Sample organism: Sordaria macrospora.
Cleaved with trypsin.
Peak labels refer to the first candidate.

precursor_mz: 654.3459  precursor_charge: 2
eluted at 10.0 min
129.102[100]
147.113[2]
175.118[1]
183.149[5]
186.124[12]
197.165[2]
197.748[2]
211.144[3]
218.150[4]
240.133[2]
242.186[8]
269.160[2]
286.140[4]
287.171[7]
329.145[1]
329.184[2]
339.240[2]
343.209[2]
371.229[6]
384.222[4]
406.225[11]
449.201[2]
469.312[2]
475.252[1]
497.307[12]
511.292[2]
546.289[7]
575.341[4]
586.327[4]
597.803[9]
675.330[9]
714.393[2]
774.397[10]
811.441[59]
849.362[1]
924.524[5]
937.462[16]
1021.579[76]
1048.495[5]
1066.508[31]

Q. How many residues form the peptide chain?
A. Length: 11 residues.

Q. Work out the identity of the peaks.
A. 147.113: y1 +K, 218.150: y2 +A, 475.252: y4 +QE, 546.289: y5 +A, 675.330: y6 +E, 774.397: y7 +V, 937.462: y8 +Y, 1066.508: y9 +E, 597.803: y10(2+) +K, 242.186: b2 +IK, 371.229: b3 +E, 129.102: y1-H2O, 329.184: y3-H2O, 1048.495: y9-H2O, 329.145: int EAQ

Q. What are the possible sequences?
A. IKEYVEAQEAK [high, 99%]
Probable second peptide in the scan: TGKPIPQAATPAR (2+, m/z 654.37): 175.118: y1, 287.171: b3, 343.209: y3, 384.222: b4, 497.307: b5, 586.327: y6, 714.393: y7, 811.441: y8, 924.524: y9, 1021.579: y10